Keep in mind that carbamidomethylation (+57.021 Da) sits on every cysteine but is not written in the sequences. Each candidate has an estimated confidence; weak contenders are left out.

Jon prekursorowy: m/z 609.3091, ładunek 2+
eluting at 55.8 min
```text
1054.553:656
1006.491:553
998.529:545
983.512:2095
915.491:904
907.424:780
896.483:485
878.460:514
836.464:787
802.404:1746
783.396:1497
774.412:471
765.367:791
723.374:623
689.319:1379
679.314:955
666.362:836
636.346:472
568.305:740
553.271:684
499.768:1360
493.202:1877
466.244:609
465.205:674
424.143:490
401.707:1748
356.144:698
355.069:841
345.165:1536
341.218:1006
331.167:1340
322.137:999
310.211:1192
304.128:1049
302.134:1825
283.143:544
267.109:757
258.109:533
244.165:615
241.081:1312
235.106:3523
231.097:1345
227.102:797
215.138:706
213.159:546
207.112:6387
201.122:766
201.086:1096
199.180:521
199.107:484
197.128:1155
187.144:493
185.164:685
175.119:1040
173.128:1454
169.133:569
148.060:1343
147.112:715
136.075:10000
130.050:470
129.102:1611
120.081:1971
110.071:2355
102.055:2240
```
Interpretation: YASINTHLGIE
How sure: 99%
Chemical formula: C54H84N14O18
Error: -4.2 ppm
Explained intensity: 43%
Bonds covered: 6 of 10
Peptide ends: one end was not made by the enzyme
Stretches of unproven order: N5-T6, H7-I10
Peak labels:
```text
1054.553:656 <y10>
1006.491:553 <n/a>
998.529:545 <n/a>
983.512:2095 <y9>
915.491:904 <n/a>
907.424:780 <n/a>
896.483:485 <y8>
878.460:514 <y8-H2O>
836.464:787 <n/a>
802.404:1746 <n/a>
783.396:1497 <y7>
774.412:471 <n/a>
765.367:791 <n/a>
723.374:623 <n/a>
689.319:1379 <n/a>
679.314:955 <n/a>
666.362:836 <n/a>
636.346:472 <n/a>
568.305:740 <y5>
553.271:684 <n/a>
499.768:1360 <n/a>
493.202:1877 <n/a>
466.244:609 <n/a>
465.205:674 <n/a>
424.143:490 <n/a>
401.707:1748 <n/a>
356.144:698 <n/a>
355.069:841 <n/a>
345.165:1536 <n/a>
341.218:1006 <n/a>
331.167:1340 <n/a>
322.137:999 <b3>
310.211:1192 <n/a>
304.128:1049 <b3-H2O>
302.134:1825 <n/a>
283.143:544 <n/a>
267.109:757 <n/a>
258.109:533 <n/a>
244.165:615 <n/a>
241.081:1312 <n/a>
235.106:3523 <b2>
231.097:1345 <n/a>
227.102:797 <n/a>
215.138:706 <n/a>
213.159:546 <n/a>
207.112:6387 <a2>
201.122:766 <n/a>
201.086:1096 <n/a>
199.180:521 <n/a>
199.107:484 <n/a>
197.128:1155 <n/a>
187.144:493 <n/a>
185.164:685 <n/a>
175.119:1040 <n/a>
173.128:1454 <n/a>
169.133:569 <n/a>
148.060:1343 <y1>
147.112:715 <n/a>
136.075:10000 <Imm-Y>
130.050:470 <y1-H2O>
129.102:1611 <n/a>
120.081:1971 <n/a>
110.071:2355 <Imm-H>
102.055:2240 <Imm-E>
```

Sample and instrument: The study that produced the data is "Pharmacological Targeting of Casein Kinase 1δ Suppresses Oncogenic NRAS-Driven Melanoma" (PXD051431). The sample was taken from Homo sapiens. Recorded for this sample: material: cells; treatment: bait: FLAG-S-USP46; extract: tandem affinity purification (anti-FLAG then S-protein). The enzyme used for digestion was trypsin. Setup: Q Exactive, HCD.